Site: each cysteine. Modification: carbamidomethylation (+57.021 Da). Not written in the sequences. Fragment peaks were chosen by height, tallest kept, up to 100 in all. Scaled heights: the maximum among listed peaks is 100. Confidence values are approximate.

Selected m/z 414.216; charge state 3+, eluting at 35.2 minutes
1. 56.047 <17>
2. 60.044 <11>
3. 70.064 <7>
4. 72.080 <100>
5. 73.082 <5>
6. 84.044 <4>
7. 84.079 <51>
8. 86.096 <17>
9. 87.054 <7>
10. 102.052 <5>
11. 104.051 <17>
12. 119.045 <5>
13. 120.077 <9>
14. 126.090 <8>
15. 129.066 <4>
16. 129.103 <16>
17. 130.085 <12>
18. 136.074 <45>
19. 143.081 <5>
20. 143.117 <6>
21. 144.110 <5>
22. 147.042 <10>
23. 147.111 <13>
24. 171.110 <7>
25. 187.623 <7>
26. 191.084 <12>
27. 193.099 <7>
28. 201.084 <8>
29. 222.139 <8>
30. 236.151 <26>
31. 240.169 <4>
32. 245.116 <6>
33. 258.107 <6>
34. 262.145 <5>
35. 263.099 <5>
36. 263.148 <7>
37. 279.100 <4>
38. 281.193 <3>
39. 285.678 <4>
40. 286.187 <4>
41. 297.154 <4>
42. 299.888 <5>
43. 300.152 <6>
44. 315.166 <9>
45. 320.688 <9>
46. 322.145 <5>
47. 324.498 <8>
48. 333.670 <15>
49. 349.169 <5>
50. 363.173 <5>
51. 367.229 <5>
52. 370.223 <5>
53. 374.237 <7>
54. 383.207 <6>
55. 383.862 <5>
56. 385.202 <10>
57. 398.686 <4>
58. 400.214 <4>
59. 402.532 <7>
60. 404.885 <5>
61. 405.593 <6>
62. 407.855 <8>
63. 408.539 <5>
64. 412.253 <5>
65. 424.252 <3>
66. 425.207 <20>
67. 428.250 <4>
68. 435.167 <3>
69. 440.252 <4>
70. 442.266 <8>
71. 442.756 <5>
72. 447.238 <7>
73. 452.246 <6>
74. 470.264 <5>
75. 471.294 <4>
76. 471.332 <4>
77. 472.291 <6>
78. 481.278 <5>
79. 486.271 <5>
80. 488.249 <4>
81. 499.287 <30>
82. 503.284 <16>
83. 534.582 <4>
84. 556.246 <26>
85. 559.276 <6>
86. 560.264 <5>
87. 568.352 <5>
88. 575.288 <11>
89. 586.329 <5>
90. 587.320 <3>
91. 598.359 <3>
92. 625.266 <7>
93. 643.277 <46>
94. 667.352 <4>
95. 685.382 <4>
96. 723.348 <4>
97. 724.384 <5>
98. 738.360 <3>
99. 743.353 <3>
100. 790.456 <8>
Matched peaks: 72.080 imm. V, 643.277 y5, 136.074 imm. Y, 499.287 b5, 556.246 y4, 425.207 y3, 86.096 imm. L/I, 104.051 imm. M, 129.103 y1-H2O, 147.111 y1, 130.085 y1-NH3, 60.044 imm. S, 315.166 b3, 442.266 int(KEIA), 625.266 y5-H2O, 245.116 y2-NH3, 408.539 precursor-NH3+++, 73.082 imm. V 13C, 322.145 y5++, 262.145 y2, 481.278 b5-H2O, 428.250 b4, 685.382 b7, 297.154 b3-H2O, 84.044 imm. E-H2O, 471.294 a5, 398.686 y7-NH3++, 279.100 int(YD), 598.359 b6
Proposed sequence: GKEIAVSMYDK
Estimated confidence: 99%
Competing matches: none
Explained intensity: 46%
Cleavages seen: 8 of 10
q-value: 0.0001
Taxon: Haloferax mediterranei
Measured neutral mass: 1239.626 Da
Residues whose order the peaks leave open: G1-E3

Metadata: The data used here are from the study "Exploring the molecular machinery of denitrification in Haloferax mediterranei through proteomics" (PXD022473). The sample derives from Haloferax mediterranei ATCC 33500. Recorded for this sample: strain: R-4 (ATCC 33500); material: membrane fraction (detergent micelles); genotype: wild type; treatment: anaerobic with 50 mM nitrate (denitrifying); time: 6 days anaerobic incubation; medium: 20% salt water with 0.5% yeast extract; extract: Triton X-100 solubilised membrane proteins; method: reversed-phase peptide LC, positive ESI QTOF, Auto MS/MS. Digestion was done with trypsin. Fragmentation used: CID.